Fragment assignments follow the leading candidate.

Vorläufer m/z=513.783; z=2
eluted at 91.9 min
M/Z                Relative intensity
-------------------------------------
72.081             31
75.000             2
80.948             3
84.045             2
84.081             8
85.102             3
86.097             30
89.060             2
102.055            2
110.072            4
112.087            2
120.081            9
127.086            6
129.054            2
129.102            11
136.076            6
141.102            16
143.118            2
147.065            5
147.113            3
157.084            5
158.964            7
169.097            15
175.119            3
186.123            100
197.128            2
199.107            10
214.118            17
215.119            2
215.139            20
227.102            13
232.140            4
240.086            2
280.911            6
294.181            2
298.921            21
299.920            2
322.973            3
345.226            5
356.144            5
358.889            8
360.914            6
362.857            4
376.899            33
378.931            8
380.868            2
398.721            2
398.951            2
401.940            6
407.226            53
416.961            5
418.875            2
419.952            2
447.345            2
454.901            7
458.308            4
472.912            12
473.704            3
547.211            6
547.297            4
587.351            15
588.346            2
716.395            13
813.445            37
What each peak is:
y1	175.119
y2	232.140
y3	345.226
y4	458.308
y5	587.351
y5 2+	294.181
y6	716.395
y7	813.445
y7 2+	407.226
b2	214.118
a2	186.123
int. VP	197.128
int. PE-CO	199.107
int. PE	227.102
int. PEE	356.144
immonium V	72.081
immonium E-H2O	84.045
immonium L/I	86.097
immonium E	102.055
immonium R-NH3	112.087
Candidates, best first:
  NVPEELLGR | 0.99
PTMs: none; Molecular formula: C44H75N13O15; Theoretical neutral mass: 1025.5506 Da; Bond coverage: 7 of 8; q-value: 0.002; Observed mass: 1025.551 Da; Termini: one end was not made by the enzyme

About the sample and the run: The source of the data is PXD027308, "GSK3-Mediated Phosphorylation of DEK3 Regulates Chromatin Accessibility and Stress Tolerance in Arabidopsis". In terms of species, the sample is from Arabidopsis thaliana. Experimental condition: material: seedling nuclei; time: 10 days old; genotype: DEK3 T313D-GFP (phospho-mimic); treatment: GFP immunoprecipitation; extract: anti-GFP pull-down of cross-linked nuclear extract. Proteolysis: trypsin. Precursors were fragmented using HCD; instrument: Q Exactive.